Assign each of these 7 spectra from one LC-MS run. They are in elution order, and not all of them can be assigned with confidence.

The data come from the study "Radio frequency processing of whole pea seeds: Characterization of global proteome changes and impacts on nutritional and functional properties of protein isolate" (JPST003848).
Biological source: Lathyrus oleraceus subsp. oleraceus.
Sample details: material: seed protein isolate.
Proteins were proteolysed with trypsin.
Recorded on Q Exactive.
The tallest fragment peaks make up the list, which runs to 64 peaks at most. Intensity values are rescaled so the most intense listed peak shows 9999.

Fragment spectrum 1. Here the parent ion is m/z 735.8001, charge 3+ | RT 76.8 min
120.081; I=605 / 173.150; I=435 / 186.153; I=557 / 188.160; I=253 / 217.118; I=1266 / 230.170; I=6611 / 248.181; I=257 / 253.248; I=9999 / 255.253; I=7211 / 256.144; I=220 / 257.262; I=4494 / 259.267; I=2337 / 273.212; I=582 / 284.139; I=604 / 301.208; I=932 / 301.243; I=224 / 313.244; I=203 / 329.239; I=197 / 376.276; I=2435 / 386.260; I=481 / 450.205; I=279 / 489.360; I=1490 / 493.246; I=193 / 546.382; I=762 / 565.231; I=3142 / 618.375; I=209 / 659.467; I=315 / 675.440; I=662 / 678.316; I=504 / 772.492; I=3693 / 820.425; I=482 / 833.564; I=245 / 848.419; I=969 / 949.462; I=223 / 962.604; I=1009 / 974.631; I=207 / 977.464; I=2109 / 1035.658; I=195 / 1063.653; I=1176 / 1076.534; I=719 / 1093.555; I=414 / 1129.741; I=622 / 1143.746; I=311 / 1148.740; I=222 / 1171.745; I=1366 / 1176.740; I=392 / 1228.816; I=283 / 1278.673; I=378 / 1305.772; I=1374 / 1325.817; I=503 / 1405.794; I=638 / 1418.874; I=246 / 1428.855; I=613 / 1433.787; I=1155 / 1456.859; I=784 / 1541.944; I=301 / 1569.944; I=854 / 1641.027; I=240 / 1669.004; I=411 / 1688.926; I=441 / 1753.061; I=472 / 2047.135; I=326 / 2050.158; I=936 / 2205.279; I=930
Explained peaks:
- 376.276: y1+
- 489.360: y2+
- 546.382: y3+
- 659.467: y4+
- 833.564: b3+
- 962.604: b4+
- 1063.653: b5+
- 1176.740: b6+
- 1305.772: b7+
- 1418.874: b8+
- 1035.658: a5+
- 1148.740: a6+
- 120.081: Imm-F
- 230.170: cleaved tag
ID: (+229.16)-K(+229.16)FVETIELQIGLK(+229.16)
Confidence: 0.90
PTMs: a TMT 6/10/11-plex tag on the N-terminus, a TMT 6/10/11-plex tag on K1 and a TMT 6/10/11-plex tag on K13 | Elemental formula: C95[13C]12H180N19[15N]3O26 | Theoretical neutral mass: 2204.3753 Da | Mass error: +1.4 ppm | Explained intensity: 23% | Cleavages seen: 10 of 12

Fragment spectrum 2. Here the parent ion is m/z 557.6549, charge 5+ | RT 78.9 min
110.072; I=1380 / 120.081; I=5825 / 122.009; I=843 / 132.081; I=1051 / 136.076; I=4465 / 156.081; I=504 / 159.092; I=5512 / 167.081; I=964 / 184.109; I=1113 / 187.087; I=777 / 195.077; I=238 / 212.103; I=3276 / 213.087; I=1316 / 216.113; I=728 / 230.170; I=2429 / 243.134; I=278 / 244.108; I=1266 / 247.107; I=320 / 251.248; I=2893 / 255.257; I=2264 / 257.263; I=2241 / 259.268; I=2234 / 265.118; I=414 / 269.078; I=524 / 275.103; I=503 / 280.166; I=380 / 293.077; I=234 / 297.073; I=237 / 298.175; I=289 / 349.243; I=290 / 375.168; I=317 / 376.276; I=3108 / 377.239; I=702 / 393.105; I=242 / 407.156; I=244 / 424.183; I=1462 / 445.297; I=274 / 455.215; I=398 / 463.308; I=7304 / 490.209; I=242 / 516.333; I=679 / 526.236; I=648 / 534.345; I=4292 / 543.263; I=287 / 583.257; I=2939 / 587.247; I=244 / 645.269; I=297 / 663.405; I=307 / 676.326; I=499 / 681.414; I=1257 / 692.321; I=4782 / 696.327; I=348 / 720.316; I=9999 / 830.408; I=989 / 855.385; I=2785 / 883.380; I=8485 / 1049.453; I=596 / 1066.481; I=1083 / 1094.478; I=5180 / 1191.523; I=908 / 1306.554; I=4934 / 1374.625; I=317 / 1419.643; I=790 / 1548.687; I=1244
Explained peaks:
- 376.276: y1+
- 463.308: y2+
- 534.345: y3+
- 681.414: y4+
- 830.408: y5+
- 377.239: b1+
- 526.236: b2+
- 583.257: b3+
- 720.316: b4+
- 883.380: b5+
- 1094.478: b7+
- 1191.523: b8+
- 1306.554: b9+
- 1419.643: b10+
- 1548.687: b11+
- 445.297: y2-H2O+
- 516.333: y3-H2O+
- 663.405: y4-H2O+
- 645.269: b9-NH3++
- 349.243: a1+
- 692.321: a4+
- 855.385: a5+
- 1066.481: a7+
- 184.109: PN-CO internal
- 212.103: PN internal
- 213.087: PD internal
- 216.113: GW-CO internal
- 243.134: IE internal
- 244.108: GW internal
- 269.078: C[+45.9877]F-CO internal
- 297.073: C[+45.9877]F internal
- 375.168: YPN internal
- 393.105: GWC[+45.9877] internal
- 424.183: PNPD internal
- 455.215: PDIE internal
- 110.072: Imm-H
- 120.081: Imm-F
- 136.076: Imm-Y
- 159.092: Imm-W
- 230.170: cleaved tag
ID: [+229.1629]-FC[+45.9877]GHYPNPDIEYGWC[+45.9877]FASK[+229.1629]
Confidence: 0.90

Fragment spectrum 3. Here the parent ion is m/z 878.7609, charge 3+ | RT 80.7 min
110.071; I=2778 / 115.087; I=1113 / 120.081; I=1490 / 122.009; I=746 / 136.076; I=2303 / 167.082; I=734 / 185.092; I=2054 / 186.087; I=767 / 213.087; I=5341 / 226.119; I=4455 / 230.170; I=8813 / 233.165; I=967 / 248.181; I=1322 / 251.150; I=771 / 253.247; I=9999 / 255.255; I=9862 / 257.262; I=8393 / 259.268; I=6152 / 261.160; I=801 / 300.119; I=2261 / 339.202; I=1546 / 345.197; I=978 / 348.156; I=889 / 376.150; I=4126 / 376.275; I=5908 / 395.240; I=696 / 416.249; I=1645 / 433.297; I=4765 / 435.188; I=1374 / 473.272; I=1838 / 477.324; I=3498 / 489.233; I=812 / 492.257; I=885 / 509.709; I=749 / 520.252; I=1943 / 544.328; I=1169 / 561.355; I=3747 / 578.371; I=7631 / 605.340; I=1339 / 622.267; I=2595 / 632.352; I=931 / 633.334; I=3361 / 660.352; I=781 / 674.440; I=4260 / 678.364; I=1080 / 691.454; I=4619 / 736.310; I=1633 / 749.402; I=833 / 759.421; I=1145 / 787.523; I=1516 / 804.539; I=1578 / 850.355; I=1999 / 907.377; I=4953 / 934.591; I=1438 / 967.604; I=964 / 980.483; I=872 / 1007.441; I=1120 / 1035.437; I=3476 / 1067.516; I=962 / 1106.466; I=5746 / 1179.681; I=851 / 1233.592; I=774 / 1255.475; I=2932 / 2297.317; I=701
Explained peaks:
- 376.275: y1+
- 477.324: y2+
- 578.371: y3+
- 691.454: y4+
- 804.539: y5+
- 967.604: y6+
- 1179.681: y8+
- 416.249: b1+
- 473.272: b2+
- 622.267: b3+
- 736.310: b4+
- 850.355: b5+
- 907.377: b6+
- 1035.437: b7+
- 1106.466: b8+
- 1255.475: b9+
- 1007.441: a7+
- 300.119: SPD internal
- 376.150: PDY internal
- 489.233: PDYL internal
- 136.076: Imm-Y
- 230.170: cleaved tag
ID: [+229.1629]-WGC[+45.9877]NNGQAC[+45.9877]ISPDYLITTK[+229.1629]
Confidence: 0.75
Runners-up: [+229.1629]-WGC[+45.9877]NNGQAC[+45.9877]ISPDYIITTK[+229.1629] - 0.15
These differ only by I and L, which have the same mass.

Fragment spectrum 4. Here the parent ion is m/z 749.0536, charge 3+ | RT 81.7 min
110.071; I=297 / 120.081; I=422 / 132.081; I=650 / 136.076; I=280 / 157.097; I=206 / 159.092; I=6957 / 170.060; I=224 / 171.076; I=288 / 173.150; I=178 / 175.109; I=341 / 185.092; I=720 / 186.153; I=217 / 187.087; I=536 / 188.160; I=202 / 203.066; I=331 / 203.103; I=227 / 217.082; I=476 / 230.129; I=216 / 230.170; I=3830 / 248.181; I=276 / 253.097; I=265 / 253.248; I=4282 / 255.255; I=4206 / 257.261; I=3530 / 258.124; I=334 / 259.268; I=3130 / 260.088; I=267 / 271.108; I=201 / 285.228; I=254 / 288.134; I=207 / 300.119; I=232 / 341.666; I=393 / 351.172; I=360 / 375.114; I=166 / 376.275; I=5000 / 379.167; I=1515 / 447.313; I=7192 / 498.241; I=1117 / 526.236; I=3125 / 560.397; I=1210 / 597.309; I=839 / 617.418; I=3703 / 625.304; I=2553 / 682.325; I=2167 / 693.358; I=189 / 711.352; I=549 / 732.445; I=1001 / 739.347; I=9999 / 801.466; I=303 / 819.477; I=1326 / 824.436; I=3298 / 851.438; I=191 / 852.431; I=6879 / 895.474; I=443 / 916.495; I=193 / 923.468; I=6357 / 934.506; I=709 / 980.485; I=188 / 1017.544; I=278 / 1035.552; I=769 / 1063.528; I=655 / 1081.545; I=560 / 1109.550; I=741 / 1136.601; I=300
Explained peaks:
- 376.275: y1+
- 447.313: y2+
- 560.397: y3+
- 617.418: y4+
- 732.445: y5+
- 819.477: y6+
- 934.506: y7+
- 1035.552: y8+
- 1136.601: y9+
- 379.167: b1+
- 526.236: b2+
- 625.304: b3+
- 682.325: b4+
- 739.347: b5+
- 852.431: b6+
- 923.468: b7+
- 1109.550: b8+
- 801.466: y6-H2O+
- 916.495: y7-H2O+
- 1017.544: y8-H2O+
- 351.172: a1+
- 498.241: a2+
- 597.309: a3+
- 711.352: a5+
- 824.436: a6+
- 895.474: a7+
- 1081.545: a8+
- 157.097: VG internal
- 175.109: TT-CO internal
- 185.092: TT-H2O internal
- 203.066: DS internal
- 203.103: TT internal
- 217.082: TD internal
- 230.129: AW-CO internal
- 258.124: AW internal
- 260.088: SDG internal
- 288.134: WT internal
- 375.114: DSDG internal
- 120.081: Imm-F
- 159.092: Imm-W
- 230.170: cleaved tag
ID: [+229.1629]-C[+45.9877]FVGGLAWTTDSDGLAK[+229.1629]
Confidence: 0.90

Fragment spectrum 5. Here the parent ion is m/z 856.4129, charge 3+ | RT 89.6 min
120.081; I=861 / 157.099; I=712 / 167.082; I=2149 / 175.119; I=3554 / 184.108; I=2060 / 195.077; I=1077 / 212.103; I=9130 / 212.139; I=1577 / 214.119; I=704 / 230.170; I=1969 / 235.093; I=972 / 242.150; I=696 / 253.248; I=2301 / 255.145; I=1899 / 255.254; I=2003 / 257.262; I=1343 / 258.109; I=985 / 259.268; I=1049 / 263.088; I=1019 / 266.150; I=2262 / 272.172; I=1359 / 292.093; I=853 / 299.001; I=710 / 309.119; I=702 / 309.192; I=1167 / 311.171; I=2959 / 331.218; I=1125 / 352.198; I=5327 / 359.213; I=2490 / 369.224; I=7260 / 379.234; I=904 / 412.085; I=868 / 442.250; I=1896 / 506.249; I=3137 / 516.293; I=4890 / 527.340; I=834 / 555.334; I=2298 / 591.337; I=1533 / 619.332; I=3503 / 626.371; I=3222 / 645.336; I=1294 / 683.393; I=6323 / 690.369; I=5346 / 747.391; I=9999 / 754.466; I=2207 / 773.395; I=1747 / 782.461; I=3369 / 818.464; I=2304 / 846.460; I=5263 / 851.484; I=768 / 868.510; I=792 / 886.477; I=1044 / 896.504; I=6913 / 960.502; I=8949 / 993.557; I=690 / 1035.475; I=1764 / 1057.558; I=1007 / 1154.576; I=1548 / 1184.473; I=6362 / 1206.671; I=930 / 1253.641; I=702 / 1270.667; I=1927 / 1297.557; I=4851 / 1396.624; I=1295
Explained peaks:
- 175.119: y1+
- 272.172: y2+
- 369.224: y3+
- 516.293: y4+
- 645.336: y5+
- 773.395: y6+
- 886.477: y7+
- 1035.475: y8+
- 1184.473: y9+
- 1297.557: y10+
- 1396.624: y11+
- 359.213: b1+
- 506.249: b2+
- 619.332: b3+
- 690.369: b4+
- 747.391: b5+
- 846.460: b6+
- 960.502: b7+
- 1057.558: b8+
- 1270.667: b10+
- 255.145: y2-NH3+
- 352.198: y3-NH3+
- 442.250: b2-CH4SO+
- 555.334: b3-CH4SO+
- 626.371: b4-CH4SO+
- 683.393: b5-CH4SO+
- 782.461: b6-CH4SO+
- 896.504: b7-CH4SO+
- 993.557: b8-CH4SO+
- 1154.576: b9-NH3+
- 1206.671: b10-CH4SO+
- 1253.641: b10-NH3+
- 331.218: a1+
- 591.337: a3+
- 818.464: a6+
- 157.099: GV internal
- 184.108: NP-CO internal
- 212.103: NP internal
- 214.119: VN internal
- 235.093: IC[+45.9877]-CO internal
- 242.150: LQ internal
- 258.109: QE internal
- 263.088: IC[+45.9877] internal
- 299.001: C[+45.9877]C[+45.9877] internal
- 311.171: VNP internal
- 412.085: IC[+45.9877]C[+45.9877] internal
- 120.081: Imm-F
- 230.170: cleaved tag
ID: [+229.1629]-EM[+15.9949]LAGVNPNVIC[+45.9877]C[+45.9877]LQEFPPR
Confidence: 0.90

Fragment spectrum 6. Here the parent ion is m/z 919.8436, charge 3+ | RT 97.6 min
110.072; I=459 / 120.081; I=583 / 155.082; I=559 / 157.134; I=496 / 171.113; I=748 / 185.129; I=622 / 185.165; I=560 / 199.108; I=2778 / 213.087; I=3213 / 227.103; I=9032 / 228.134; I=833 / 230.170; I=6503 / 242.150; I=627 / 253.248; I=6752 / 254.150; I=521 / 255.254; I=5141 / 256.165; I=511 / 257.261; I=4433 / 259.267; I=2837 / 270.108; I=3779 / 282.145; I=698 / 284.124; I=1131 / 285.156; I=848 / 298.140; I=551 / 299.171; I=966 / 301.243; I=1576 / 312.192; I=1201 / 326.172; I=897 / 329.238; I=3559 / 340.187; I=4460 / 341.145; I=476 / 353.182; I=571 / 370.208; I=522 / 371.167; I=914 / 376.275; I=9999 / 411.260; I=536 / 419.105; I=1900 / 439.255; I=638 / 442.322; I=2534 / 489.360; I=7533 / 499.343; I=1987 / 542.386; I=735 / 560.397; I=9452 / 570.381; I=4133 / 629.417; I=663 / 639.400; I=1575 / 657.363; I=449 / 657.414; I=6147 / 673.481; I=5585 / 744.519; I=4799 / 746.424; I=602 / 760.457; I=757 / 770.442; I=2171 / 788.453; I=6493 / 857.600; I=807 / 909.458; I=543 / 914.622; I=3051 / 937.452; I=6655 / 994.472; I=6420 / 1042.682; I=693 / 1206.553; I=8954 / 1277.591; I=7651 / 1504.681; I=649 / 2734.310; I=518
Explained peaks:
- 376.275: y1+
- 489.360: y2+
- 560.397: y3+
- 673.481: y4+
- 744.519: y5+
- 857.600: y6+
- 914.622: y7+
- 1042.682: y8+
- 329.238: b1+
- 442.322: b2+
- 499.343: b3+
- 570.381: b4+
- 657.414: b5+
- 788.453: b6+
- 937.452: b7+
- 994.472: b8+
- 1206.553: b10+
- 1277.591: b11+
- 542.386: y3-H2O+
- 639.400: b5-H2O+
- 770.442: b6-H2O+
- 301.243: a1+
- 629.417: a5+
- 760.457: a6+
- 909.458: a7+
- 155.082: GP internal
- 157.134: IA-CO internal
- 171.113: LG internal
- 185.129: IA internal
- 199.108: PE-CO internal
- 213.087: PD internal
- 227.103: PE internal
- 228.134: VQ internal
- 242.150: LGA internal
- 256.165: AIA internal
- 270.108: GPD internal
- 284.124: PDA internal
- 285.156: VQG internal
- 298.140: APE internal
- 299.171: QGI internal
- 340.187: PEI internal
- 341.145: GPDA internal
- 370.208: QGIA internal
- 419.105: C[+45.9877]GPD internal
- 439.255: PEIV internal
- 230.170: cleaved tag
ID: [+229.1629]-VLGASMC[+45.9877]GPDAPEIVQGIAIAIK[+229.1629]
Confidence: 0.90

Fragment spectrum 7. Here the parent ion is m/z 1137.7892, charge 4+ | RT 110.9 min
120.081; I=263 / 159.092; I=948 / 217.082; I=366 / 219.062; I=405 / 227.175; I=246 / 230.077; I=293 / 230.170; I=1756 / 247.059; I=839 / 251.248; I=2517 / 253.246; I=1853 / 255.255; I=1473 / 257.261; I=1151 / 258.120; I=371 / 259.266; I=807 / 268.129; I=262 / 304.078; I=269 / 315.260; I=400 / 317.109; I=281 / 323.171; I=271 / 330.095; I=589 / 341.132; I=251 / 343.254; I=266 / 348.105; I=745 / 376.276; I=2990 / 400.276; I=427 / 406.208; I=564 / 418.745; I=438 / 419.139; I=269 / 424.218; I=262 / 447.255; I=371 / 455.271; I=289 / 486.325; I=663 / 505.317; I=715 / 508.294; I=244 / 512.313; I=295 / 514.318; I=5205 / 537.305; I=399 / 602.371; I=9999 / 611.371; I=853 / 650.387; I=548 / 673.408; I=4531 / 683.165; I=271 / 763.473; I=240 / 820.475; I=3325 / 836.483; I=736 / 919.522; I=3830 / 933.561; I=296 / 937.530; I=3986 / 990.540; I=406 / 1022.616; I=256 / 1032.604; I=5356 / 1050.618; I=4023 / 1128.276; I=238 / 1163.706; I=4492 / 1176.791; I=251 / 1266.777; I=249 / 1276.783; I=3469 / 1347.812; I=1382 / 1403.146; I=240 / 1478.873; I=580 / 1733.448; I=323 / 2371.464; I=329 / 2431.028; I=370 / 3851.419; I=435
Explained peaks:
- 376.276: y1+
- 505.317: y2+
- 602.371: y3+
- 673.408: y4+
- 820.475: y5+
- 933.561: y6+
- 343.254: b1+
- 400.276: b2+
- 514.318: b3+
- 611.371: b4+
- 836.483: b6+
- 937.530: b7+
- 1050.618: b8+
- 1163.706: b9+
- 1276.783: b10+
- 1347.812: b11+
- 1478.873: b12+
- 919.522: b7-H2O+
- 1032.604: b8-H2O+
- 315.260: a1+
- 486.325: a3+
- 1022.616: a8+
- 217.082: DT internal
- 219.062: PC[+45.9877]-CO internal
- 227.175: LL internal
- 230.077: ND internal
- 247.059: PC[+45.9877] internal
- 317.109: SND internal
- 323.171: PPQ internal
- 330.095: PC[+45.9877]T-H2O internal
- 348.105: PC[+45.9877]T internal
- 419.139: PC[+45.9877]TA internal
- 424.218: PPQT internal
- 537.305: PPQTL internal
- 650.387: PPQTLL internal
- 683.165: PC[+45.9877]TAC[+45.9877]D internal
- 120.081: Imm-F
- 159.092: Imm-W
- 230.170: cleaved tag
ID: [+229.1629]-IGNPPQTLLLAMDTSNDAAWIPC[+45.9877]TAC[+45.9877]DGC[+45.9877]SSTLFAPEK[+229.1629]
Confidence: 0.90